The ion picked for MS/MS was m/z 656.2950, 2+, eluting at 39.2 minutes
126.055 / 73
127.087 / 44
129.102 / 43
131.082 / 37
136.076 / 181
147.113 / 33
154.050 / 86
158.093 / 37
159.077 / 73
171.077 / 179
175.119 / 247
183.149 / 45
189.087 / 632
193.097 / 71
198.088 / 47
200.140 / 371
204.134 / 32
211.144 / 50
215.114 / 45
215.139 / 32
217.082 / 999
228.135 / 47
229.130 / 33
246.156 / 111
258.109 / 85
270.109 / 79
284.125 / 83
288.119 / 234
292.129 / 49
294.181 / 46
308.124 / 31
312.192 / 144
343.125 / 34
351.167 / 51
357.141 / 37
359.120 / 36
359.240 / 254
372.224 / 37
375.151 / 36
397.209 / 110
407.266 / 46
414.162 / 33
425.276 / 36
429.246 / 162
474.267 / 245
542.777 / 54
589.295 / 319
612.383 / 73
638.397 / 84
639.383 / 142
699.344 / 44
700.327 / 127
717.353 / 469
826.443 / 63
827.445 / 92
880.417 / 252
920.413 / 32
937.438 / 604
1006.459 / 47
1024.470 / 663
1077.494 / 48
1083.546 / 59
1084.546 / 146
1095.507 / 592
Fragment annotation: y1 +R 175.119, y2 +A 246.156, y3 +I 359.240, y4 +N[Deamidated] 474.267, y5 +D 589.295, y6 +Q 717.353, y7 +Y 880.417, y8 +G 937.438, y9 +S 1024.470, y10 +A 1095.507, b2 +SE 217.082, b3 +A 288.119, b4 +S 375.151, y1-NH3 158.093, y2-NH3 229.130, y6-H2O 699.344, y6-NH3 700.327, y8-NH3 920.413, y9-H2O 1006.459, y10-H2O 1077.494, b3-H2O 270.109, b4-H2O 357.141, b5-H2O 414.162, a2 189.087, internal-AS-CO 131.082, internal-AS 159.077, internal-YQ 292.129, internal-SGY 308.124, internal-QDN[Deamidated] 359.120, imm Y 136.076
Possible sequences:
1. SEASGYQDN[Deamidated]IAR: 0.99
Chemical formula: C53H82N16O23; Theoretical neutral mass: 1310.5739 Da; Precursor error: +1.2 ppm; Explained intensity: 71%; Backbone bonds with an ion: 10 of 11; From protein: Desmin (DES, P17661); Taxon: Homo sapiens; Observed mass: 1310.575 Da; Residues whose order the peaks leave open: S1-E2

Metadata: The sample derives from Homo sapiens. Experimental condition: clinical group: histologically normal; time: fetal; material: placenta; extract: basic reversed-phase peptide fractionation; method: basic reversed-phase fractionation, LTQ Orbitrap Elite; fraction: 18. The technique used to fragment the peptides was HCD.